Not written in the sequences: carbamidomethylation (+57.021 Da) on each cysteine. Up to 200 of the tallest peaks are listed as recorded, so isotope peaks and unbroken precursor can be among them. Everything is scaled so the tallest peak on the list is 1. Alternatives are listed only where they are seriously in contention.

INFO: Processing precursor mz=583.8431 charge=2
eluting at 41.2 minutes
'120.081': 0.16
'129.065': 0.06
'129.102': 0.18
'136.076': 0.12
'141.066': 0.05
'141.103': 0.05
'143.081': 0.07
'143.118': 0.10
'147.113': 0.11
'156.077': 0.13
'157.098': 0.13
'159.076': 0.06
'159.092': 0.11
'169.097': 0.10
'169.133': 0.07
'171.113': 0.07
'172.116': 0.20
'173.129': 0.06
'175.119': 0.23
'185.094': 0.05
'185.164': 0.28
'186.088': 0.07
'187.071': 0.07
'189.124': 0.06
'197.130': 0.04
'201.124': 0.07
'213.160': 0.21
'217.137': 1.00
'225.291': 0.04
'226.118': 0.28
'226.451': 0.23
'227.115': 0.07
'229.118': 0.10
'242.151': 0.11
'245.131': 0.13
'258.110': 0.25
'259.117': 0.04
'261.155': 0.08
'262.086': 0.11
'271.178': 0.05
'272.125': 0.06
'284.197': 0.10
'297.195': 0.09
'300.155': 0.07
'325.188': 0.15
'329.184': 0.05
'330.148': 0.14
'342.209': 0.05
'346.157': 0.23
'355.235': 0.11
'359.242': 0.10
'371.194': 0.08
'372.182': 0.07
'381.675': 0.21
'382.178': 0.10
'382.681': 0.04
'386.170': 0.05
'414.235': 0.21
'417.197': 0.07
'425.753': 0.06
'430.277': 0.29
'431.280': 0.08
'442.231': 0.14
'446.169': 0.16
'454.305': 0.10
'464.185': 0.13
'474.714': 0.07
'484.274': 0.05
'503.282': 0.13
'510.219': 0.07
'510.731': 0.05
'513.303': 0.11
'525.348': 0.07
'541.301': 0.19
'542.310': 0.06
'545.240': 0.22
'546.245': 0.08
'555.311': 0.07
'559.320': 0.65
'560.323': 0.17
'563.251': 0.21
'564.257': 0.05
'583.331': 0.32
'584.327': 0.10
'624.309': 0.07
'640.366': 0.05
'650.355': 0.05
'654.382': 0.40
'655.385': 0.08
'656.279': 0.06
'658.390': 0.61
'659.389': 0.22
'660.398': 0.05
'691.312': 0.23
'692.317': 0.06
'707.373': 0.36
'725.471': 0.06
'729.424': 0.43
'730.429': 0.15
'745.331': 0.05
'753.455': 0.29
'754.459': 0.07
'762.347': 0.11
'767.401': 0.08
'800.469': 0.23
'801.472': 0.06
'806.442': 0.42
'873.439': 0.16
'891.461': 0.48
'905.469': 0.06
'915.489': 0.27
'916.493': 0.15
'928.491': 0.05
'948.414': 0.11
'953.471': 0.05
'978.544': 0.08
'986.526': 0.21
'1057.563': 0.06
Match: LVAAVAEVPAGVA 90%
Modifications: none; Chemical formula: C53H91N13O16; Calculated monoisotopic mass: 1165.6707 Da; Backbone bonds with an ion: 8 of 12; Order taken from the database: L1-V2, P9-G11, V12-A13
Fragment assignments:
y2-H2O 171.113
a2 185.164
y2 189.124
b2 213.160
b3 284.197
b4 355.235
y5 414.235
b5 454.305
y6 513.303
b6 525.348
b7 654.382
b7 isotope 655.385
b8 753.455
b8 isotope 754.459
Probably mixed in: NM(+15.99)TTVQAADAAVEAAIR [z=3] - y1 175.119, b2 262.086, y3 359.242, y4 430.277, b4 464.185, y5 559.320, b5 563.251, y6 658.390, b6 691.312, y7 729.424, b7 762.347, y8 800.469, y9 915.489, b9 948.414, y10 986.526, y11 1057.563

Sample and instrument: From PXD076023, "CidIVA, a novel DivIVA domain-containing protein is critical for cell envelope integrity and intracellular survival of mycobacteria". FLAG immunoprecipitation from cell lysates; reduction with TCEP, alkylation with iodoacetamide, trypsin digestion 16 h at 37 °C, C18 cleanup; LC-MS/MS on Orbitrap, Proteome Discoverer results. The proteins had been digested by trypsin. The instrument in this experiment was orbitrap; ions were fragmented by HCD.